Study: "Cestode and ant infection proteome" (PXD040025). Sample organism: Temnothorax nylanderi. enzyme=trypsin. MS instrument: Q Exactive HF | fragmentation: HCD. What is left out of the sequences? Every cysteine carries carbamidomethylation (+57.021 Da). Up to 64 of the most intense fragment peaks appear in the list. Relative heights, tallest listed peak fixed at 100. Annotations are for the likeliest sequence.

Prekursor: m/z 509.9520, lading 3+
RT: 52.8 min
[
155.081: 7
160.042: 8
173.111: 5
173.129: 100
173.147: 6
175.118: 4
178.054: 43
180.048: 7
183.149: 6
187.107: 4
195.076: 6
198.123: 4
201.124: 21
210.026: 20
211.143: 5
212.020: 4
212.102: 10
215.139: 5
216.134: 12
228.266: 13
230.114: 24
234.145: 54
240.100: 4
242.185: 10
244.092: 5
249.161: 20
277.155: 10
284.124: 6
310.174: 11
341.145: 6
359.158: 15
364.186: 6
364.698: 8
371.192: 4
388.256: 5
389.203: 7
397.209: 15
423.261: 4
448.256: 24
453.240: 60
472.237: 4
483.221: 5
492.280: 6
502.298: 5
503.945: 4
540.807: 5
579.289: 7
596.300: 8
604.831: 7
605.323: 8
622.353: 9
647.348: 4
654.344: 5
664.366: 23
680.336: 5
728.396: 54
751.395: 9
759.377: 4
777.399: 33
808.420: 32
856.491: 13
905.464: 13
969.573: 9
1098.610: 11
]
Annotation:
173.129 a2
201.124 b2
242.185 y2-H2O
341.145 internal PEN
359.158 internal TQE
364.698 y7(2+)
371.192 internal QEL
388.256 y4
472.237 internal LTQE
502.298 y5
503.945 precursor-H2O(3+)
540.807 y10-H2O(2+)
604.831 y11-H2O(2+)
605.323 y11-NH3(2+)
654.344 b6-H2O
664.366 y12(2+)
728.396 y7
856.491 y8
969.573 y9
1098.610 y10
Top candidate: SLTQELKPENAGLK (0.99)
Calculated monoisotopic mass: 1526.8304 Da | Mass error: +2.5 ppm | Precursor neutral mass: 1526.834 Da
Likely interfering peptide: LPGEGAALYK (2+, m/z 509.78): b2 211.143, y2 310.174, b4 397.209, y3 423.261, b7 596.300, y6 622.353, y7 751.395, y8 808.420